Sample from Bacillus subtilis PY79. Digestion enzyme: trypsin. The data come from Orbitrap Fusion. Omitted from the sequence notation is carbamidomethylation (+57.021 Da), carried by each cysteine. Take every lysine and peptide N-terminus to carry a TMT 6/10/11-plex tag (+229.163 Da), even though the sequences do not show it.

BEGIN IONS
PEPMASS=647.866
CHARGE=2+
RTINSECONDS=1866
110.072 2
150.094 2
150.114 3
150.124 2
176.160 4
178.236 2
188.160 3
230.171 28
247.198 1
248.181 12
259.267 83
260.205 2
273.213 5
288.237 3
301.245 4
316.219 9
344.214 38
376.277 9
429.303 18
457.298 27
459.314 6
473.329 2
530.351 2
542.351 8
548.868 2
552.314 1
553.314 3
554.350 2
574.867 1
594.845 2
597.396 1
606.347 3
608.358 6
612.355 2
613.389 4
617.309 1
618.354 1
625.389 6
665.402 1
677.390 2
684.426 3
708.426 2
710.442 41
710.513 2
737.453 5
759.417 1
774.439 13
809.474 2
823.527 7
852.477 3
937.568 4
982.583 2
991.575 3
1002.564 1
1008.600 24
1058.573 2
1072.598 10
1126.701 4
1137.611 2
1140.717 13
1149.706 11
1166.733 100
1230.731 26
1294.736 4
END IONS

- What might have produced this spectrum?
  NLPAM[+15.9949]M[+15.9949]K, 0.99

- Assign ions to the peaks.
  344.214 -> b1, 230.171 -> cleaved tag, 457.298 -> b2, 429.303 -> a2, 774.439 -> y5-CH4SO, 316.219 -> a1, 376.277 -> y1, 608.358 -> b4-NH3, 625.389 -> b4, 459.314 -> y2-CH4SO, 1294.736 -> p, 606.347 -> y3-CH4SO, 677.390 -> y4-CH4SO, 554.350 -> b3, 708.426 -> b5-CH4SO, 597.396 -> a4